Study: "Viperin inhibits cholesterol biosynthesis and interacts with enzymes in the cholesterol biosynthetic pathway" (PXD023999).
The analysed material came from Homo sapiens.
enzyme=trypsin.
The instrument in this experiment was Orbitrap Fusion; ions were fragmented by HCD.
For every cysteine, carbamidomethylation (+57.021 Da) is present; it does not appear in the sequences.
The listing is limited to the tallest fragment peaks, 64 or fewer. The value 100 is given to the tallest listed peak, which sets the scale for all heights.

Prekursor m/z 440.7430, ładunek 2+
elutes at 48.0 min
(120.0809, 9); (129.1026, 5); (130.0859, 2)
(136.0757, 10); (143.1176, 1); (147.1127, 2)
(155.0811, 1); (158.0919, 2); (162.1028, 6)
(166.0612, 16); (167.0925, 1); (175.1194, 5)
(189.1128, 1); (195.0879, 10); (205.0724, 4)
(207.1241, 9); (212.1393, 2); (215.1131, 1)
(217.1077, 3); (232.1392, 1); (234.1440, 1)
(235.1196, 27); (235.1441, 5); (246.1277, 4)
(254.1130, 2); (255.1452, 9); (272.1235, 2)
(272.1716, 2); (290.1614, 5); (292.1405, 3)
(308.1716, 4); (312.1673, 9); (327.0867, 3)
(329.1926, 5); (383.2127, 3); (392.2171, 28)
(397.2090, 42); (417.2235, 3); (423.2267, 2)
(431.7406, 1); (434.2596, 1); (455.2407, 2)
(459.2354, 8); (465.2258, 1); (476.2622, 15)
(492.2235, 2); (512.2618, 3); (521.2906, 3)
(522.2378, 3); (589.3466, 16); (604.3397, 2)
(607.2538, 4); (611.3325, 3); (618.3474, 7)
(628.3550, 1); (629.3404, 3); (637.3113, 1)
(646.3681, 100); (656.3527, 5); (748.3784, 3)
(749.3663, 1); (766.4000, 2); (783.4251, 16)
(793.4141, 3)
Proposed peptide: PHGIFGPR, confident, 99%
Mass error: -0.1 ppm
Share of listed intensity explained: 64%
From protein: Sterol-4-alpha-carboxylate 3-dehydrogenase, decarboxylating (NSDHL, Q15738)
Organism: Homo sapiens
Assigned peaks:
(120.0809, 9) "imm(F)"; (129.1026, 5) "?"; (130.0859, 2) "?"
(136.0757, 10) "?"; (143.1176, 1) "?"; (147.1127, 2) "?"
(155.0811, 1) "int GP"; (158.0919, 2) "y1-NH3"; (162.1028, 6) "?"
(166.0612, 16) "?"; (167.0925, 1) "int HG-CO"; (175.1194, 5) "y1"
(189.1128, 1) "?"; (195.0879, 10) "int HG"; (205.0724, 4) "?"
(207.1241, 9) "a2"; (212.1393, 2) "?"; (215.1131, 1) "?"
(217.1077, 3) "b2-H2O"; (232.1392, 1) "?"; (234.1440, 1) "?"
(235.1196, 27) "b2"; (235.1441, 5) "?"; (246.1277, 4) "?"
(254.1130, 2) "?"; (255.1452, 9) "y2-NH3"; (272.1235, 2) "?"
(272.1716, 2) "y2"; (290.1614, 5) "?"; (292.1405, 3) "b3"
(308.1716, 4) "int HGI"; (312.1673, 9) "y3-NH3"; (327.0867, 3) "?"
(329.1926, 5) "y3"; (383.2127, 3) "?"; (392.2171, 28) "y7++"
(397.2090, 42) "?"; (417.2235, 3) "?"; (423.2267, 2) "?"
(431.7406, 1) "precursor-H2O++"; (434.2596, 1) "?"; (455.2407, 2) "int HGIF"
(459.2354, 8) "y4-NH3"; (465.2258, 1) "?"; (476.2622, 15) "y4"
(492.2235, 2) "?"; (512.2618, 3) "?"; (521.2906, 3) "?"
(522.2378, 3) "?"; (589.3466, 16) "y5"; (604.3397, 2) "?"
(607.2538, 4) "?"; (611.3325, 3) "?"; (618.3474, 7) "?"
(628.3550, 1) "?"; (629.3404, 3) "y6-NH3"; (637.3113, 1) "?"
(646.3681, 100) "y6"; (656.3527, 5) "?"; (748.3784, 3) "?"
(749.3663, 1) "?"; (766.4000, 2) "y7-NH3"; (783.4251, 16) "y7"
(793.4141, 3) "?"